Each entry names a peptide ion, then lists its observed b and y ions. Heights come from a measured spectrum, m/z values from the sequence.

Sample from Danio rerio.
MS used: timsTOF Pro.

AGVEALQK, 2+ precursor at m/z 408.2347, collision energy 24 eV
275.171 29 y2
357.177 24 b4
388.255 19 y3
428.214 16 b5
459.293 46 y4
541.298 6 b6
588.335 100 y5
687.404 28 y6
744.425 73 y7

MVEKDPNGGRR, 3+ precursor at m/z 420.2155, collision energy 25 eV
328.683 100 y6++
360.159 4 b3
386.196 7 y7++
436.203 1 b8++
445.263 5 y4
450.244 11 y8++
514.765 48 y9++
559.306 11 y5
564.299 14 y10++
603.281 7 b5
656.359 15 y6
771.386 4 y7
899.481 3 y8
1028.523 1 y9

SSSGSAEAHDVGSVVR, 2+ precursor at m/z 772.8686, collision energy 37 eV
274.187 52 y2
319.125 24 b4
373.256 49 y3
406.157 13 b5
460.288 22 y4
477.194 45 b6
517.309 100 y5
606.237 55 b7
616.378 47 y6
677.274 39 b8
731.405 83 y7
814.333 39 b9
868.464 49 y8
929.360 51 b10
939.501 55 y9
1028.428 10 b11
1068.543 24 y10
1085.449 51 b12
1226.612 13 y12
1271.550 29 b14
1370.666 35 y14